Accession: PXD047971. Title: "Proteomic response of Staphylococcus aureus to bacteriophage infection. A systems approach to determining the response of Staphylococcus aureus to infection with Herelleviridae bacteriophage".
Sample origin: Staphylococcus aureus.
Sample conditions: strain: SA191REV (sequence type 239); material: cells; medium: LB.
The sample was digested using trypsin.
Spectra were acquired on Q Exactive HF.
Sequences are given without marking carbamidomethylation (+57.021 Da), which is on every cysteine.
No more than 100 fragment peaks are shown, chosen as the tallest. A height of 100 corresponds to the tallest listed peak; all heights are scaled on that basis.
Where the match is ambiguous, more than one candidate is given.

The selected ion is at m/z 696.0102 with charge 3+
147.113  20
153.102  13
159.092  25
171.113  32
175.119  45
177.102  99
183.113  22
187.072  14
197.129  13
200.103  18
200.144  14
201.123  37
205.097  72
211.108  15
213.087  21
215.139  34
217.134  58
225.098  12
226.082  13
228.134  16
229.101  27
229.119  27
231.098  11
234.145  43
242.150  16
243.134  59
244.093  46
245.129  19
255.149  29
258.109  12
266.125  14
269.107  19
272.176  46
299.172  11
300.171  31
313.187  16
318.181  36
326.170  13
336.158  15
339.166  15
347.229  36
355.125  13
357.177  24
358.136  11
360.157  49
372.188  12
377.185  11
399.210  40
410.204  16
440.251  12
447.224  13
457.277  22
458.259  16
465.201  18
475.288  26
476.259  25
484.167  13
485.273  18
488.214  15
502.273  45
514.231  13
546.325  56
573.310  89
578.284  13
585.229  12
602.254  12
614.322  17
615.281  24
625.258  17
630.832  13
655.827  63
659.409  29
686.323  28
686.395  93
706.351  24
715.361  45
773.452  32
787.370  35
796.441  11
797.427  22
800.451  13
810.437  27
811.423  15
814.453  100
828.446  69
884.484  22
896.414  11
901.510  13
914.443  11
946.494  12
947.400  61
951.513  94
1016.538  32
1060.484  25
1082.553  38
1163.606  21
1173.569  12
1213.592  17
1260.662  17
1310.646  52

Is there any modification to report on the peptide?
No modifications to list.

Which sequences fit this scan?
{"GFLEVETPMMHQIAGGAAAR": "very strong"}

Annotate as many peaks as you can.
ion	m/z
y1	175.12
y6	502.27
y7	573.31
y8	686.40
y9	814.45
y10	951.51
y10++	476.26
y11	1082.55
y12	1213.59
y13	1310.65
y13++	655.83
y14++	706.35
b2	205.10
b3	318.18
b4	447.22
y9-NH3	797.43
b3-H2O	300.17
a2	177.10
int(GAA)	200.10
int(IAG)	242.15
int(IAGG)	299.17
int(QIA)	313.19
int(PMMHQ)	625.26

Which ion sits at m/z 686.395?
At m/z 686.395 the ion is y8, which denotes the last 8 residues (IAGGAAAR), charge 1+.